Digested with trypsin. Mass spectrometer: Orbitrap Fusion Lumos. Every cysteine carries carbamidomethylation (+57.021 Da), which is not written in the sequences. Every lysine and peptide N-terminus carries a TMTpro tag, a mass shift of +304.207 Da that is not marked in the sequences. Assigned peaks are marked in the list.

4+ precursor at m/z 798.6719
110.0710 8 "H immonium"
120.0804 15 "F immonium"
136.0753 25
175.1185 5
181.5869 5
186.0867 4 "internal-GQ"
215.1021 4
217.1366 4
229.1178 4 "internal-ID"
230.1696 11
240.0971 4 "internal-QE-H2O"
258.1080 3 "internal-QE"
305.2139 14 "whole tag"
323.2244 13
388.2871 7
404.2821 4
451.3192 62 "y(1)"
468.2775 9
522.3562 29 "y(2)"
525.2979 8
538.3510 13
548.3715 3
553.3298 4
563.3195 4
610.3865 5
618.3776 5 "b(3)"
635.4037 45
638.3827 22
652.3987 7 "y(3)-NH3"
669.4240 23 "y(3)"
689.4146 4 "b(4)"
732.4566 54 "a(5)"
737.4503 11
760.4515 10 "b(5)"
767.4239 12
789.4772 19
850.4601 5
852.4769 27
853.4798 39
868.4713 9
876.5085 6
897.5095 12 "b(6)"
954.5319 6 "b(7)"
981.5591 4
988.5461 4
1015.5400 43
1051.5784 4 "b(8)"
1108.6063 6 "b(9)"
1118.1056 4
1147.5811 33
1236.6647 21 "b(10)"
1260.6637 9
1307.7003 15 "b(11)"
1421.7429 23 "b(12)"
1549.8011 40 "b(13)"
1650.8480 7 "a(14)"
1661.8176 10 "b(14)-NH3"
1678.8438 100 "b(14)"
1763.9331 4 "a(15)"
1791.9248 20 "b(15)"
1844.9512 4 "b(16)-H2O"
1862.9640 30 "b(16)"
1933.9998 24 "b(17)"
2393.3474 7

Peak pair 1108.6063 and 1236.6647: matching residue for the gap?
The distance between the peaks is 128.0584, which fits the residue mass of glutamine (Q), 128.0586.

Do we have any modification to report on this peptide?
Modifications to report: none.

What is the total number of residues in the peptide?
A total of 25 residues.

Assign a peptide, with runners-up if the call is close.
* ALEAAHGPGQANQEIAAMIDTEFAK [very high, 99%]

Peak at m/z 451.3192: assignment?
The annotation at m/z 451.3192 is y(1), which stands for the last residue (K), charge 1+.